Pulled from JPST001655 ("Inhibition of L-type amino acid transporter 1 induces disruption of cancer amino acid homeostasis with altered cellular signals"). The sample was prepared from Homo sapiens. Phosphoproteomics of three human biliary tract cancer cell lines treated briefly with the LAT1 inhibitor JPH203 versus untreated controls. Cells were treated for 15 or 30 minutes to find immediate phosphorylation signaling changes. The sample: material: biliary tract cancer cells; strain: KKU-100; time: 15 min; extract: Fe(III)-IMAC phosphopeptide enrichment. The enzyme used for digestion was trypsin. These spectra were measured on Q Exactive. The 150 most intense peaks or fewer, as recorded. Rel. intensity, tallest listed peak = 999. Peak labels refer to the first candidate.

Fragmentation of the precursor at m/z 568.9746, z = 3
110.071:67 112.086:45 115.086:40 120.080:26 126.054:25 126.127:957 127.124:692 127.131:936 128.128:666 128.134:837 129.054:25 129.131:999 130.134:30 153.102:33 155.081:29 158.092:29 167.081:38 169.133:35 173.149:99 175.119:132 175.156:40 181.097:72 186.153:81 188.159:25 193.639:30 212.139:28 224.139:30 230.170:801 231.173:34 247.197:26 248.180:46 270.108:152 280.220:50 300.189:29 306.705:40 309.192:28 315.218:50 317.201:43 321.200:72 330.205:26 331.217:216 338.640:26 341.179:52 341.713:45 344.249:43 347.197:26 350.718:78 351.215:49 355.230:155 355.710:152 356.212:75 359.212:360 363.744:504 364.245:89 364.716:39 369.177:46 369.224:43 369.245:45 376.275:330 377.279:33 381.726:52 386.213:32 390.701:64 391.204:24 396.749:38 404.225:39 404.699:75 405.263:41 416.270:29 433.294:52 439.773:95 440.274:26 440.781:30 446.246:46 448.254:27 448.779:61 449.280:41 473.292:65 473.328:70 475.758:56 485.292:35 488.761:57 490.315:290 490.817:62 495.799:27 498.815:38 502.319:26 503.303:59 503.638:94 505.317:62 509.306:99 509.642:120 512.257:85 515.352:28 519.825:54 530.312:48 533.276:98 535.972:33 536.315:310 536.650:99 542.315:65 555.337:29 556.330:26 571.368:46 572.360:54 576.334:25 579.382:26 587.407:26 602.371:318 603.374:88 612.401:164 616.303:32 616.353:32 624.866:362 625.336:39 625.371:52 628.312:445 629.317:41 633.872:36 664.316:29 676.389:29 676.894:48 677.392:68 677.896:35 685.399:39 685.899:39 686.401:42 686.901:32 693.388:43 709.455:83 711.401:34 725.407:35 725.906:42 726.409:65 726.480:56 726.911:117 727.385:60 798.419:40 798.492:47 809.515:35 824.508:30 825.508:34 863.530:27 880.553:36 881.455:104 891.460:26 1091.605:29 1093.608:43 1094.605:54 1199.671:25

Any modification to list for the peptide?
Yes, the peptide has a TMT 6/10/11-plex tag on the N-terminus, phosphorylation on T7 and a TMT 6/10/11-plex tag on K11.

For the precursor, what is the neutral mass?
M = (m/z − 1.00728) × 3 = 1703.902 Da.

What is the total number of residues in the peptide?
11 residues long.

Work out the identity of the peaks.
imm R-NH3 = 112.086, tag reporter = 126.127, tag reporter = 127.124, tag reporter = 127.131, tag reporter = 128.128, tag reporter = 128.134, tag reporter = 129.131, tag reporter = 130.134, PG internal = 155.081, tag ion = 230.170, tag ion isotope = 231.173, PGD internal = 270.108, y3-NH3++ = 306.705, y3++ = 315.218, a1 = 331.217, PPR internal = 351.215, y4-NH3++ = 355.230, b1 = 359.212, y4++ = 363.744, y4++ isotope = 364.245, PGDV internal = 369.177, y1 = 376.275, y1 isotope = 377.279, y5-H3PO4++ = 405.263, a3 = 485.292, y7-H3PO4++ = 490.315, y7-H3PO4++ isotope = 490.817, y2-NH3 = 515.352, parent-H3PO4+++ = 536.315, parent-H3PO4+++ isotope = 536.650, y9-H3PO4++ = 576.334, y3-NH3 = 612.401, y10-H3PO4++ = 624.866, y10-H3PO4++ isotope = 625.371, b4 = 628.312, b4 isotope = 629.317, y4-NH3 = 709.455, y4 = 726.480, b5 = 727.385, b6 = 798.419, y5-H3PO4 = 809.515, y6-H3PO4 = 880.553, b7-H3PO4 = 881.455

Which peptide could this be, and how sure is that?
[TMT6plex]-EPGDVAT[Phospho]PPRK[TMT6plex]
Probability correct: 0.99

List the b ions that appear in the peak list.
b1, b4, b5 and b6.

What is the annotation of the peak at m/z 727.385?
At m/z 727.385: b5, corresponding to the first 5 residues (EPGDV), charge 1+.

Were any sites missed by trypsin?
n = 1; after R10.

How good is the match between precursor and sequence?
+0.4 ppm, based on a calculated m/z of 568.9744.